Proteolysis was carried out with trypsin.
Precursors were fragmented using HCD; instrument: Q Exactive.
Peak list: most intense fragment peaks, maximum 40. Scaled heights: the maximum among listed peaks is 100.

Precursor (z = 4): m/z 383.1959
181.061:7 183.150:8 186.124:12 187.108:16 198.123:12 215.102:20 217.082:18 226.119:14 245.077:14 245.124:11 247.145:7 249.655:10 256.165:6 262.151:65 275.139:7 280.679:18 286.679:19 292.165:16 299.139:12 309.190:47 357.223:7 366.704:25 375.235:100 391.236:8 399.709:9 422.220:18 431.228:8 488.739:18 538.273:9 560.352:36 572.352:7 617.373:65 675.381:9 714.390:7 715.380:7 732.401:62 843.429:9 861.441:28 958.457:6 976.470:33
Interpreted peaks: no ion series assigned
Sequence: none found